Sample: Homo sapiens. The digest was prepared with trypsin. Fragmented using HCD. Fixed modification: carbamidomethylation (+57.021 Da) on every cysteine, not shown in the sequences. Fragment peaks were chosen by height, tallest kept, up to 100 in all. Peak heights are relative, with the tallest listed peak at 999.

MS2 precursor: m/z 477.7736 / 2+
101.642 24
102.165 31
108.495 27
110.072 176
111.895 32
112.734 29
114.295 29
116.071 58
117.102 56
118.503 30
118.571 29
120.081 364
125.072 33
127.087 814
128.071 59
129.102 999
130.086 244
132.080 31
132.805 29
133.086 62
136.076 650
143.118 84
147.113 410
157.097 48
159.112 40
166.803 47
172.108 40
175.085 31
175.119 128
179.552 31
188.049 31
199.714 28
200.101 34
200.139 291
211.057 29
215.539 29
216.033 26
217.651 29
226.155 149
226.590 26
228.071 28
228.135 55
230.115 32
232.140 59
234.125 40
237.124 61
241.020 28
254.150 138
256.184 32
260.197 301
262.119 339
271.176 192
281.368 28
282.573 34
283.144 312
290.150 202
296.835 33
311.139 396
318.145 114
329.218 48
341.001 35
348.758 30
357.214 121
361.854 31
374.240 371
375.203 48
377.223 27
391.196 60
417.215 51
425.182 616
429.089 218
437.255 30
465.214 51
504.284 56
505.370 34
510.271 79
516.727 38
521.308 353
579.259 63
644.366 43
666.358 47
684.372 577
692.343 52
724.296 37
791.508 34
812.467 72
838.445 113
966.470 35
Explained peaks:
147.113 y_1 +K
260.197 y_2 +I
374.240 y_3 +N
521.308 y_4 +F
684.372 y_5 +Y
812.467 y_6 +K
271.176 b_2 +(+43.01)-VK
129.102 y_1-H2O
130.086 y_1-NH3
357.214 y_3-NH3
504.284 y_4-NH3
254.150 b_2-NH3
417.215 b_3-NH3
375.203 internal-FNI
425.182 internal-YFN
120.081 imm F
136.076 imm Y
Top candidate: (+43.01)-VKYFNIK
Conf.: 0.99
Chemical formula: C46H71N11O11
Precursor mass error: -0.8 ppm
Bond coverage: 6 of 6